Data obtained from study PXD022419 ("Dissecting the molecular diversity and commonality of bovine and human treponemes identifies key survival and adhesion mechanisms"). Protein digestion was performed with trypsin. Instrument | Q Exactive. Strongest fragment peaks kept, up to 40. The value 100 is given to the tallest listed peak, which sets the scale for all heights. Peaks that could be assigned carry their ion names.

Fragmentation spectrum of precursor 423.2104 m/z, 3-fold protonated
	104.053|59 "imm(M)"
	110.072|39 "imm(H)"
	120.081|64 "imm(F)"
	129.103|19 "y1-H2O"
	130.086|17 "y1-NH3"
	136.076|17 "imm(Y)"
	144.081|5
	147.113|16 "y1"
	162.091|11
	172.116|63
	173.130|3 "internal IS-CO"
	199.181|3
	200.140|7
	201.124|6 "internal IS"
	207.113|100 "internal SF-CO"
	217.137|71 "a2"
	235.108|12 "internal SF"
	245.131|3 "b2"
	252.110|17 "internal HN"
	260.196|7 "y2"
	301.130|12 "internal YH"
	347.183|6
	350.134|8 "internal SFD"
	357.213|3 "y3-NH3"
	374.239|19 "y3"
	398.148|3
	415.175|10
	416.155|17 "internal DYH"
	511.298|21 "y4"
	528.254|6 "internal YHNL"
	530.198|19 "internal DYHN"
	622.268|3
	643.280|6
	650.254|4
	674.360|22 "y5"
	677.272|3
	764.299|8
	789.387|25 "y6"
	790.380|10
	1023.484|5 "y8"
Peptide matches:
1) MISFDYHNLK - 99%
Mods: none
Molecular formula: C58H86N14O16S
Calculated mass: 1266.6067 Da
Mass error: +2.1 ppm
Cleavages seen: 7 of 9
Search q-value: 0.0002
From protein: protein-glutamate O-methyltransferase (cheR, S6A8K1)
Residues: 190-199
Observed mass: 1266.609 Da